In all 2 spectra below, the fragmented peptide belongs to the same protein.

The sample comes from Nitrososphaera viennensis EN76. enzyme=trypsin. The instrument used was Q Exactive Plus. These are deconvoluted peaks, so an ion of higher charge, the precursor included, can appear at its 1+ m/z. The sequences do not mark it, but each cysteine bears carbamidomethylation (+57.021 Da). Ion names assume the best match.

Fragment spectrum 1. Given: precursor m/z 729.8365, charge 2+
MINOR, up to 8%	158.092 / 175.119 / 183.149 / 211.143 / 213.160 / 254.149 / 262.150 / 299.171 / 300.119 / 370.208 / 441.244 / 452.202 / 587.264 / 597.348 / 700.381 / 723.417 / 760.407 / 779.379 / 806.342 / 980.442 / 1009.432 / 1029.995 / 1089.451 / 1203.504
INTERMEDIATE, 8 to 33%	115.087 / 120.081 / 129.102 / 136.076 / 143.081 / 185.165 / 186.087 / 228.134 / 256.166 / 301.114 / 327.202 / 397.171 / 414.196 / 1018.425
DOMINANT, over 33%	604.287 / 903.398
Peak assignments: 175.119 y1 +R | 262.150 y2 +S | 604.287 y5 +PMN | 806.342 y7 +SD | 903.398 y8 +P | 452.202 y8 2+ | 1018.425 y9 +D | 1089.451 y10 +A | 1203.504 y11 +N | 143.081 b1 +[Carbamyl]-V | 256.166 b2 +L | 370.208 b3 +N | 441.244 b4 +A | 158.092 y1-NH3 | 587.264 y5-NH3 | 115.087 a1 | 186.087 internal NA | 228.134 internal LN | 299.171 internal LNA | 300.119 internal DPS | 301.114 internal NAD | 397.171 internal PSDP | 414.196 internal LNAD
Shortlist:
  [Carbamyl]-VLNADPSDPMNSR (confidence 90%)

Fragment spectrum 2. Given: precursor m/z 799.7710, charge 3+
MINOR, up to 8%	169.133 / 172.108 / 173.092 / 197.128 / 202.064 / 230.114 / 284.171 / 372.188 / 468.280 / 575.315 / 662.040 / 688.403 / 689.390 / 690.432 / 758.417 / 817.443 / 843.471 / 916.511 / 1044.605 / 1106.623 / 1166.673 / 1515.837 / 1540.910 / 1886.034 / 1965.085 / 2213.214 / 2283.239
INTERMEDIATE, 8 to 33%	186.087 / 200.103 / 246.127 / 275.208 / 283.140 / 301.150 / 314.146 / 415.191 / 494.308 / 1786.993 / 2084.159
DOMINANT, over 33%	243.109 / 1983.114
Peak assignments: 275.208 y2 +KK | 575.315 y6 | 688.403 y7 +I | 817.443 y8 +E | 916.511 y9 +V | 1044.605 y10 +K | 1515.837 y14 | 758.417 y14 2+ | 843.471 y16 2+ +GL | 1786.993 y17 +T | 1983.114 y19 +PV | 2084.159 y20 +T | 1106.623 y22 2+ +GA | 2283.239 y23 +A | 186.087 b2 +[Carbamyl]-AA | 243.109 b3 +G | 314.146 b4 +A | 415.191 b5 +T | 169.133 internal PV-CO | 173.092 internal AT | 197.128 internal PV | 200.103 internal AGA | 230.114 internal QT | 301.150 internal GDK | 372.188 internal AGDK | 468.280 internal PVTGL
Shortlist:
  [Carbamyl]-AAGATPVTGLEQTLKVEIGAGDKK (confidence 90%)

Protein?
Uncharacterized protein (NVIE_1457, A0A060HQ44).

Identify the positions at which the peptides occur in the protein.
VLNADPSDPMNSR (62-74), AAGATPVTGLEQTLKVEIGAGDKK (75-98).

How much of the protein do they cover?
Coverage = 37/251 residues = 15%.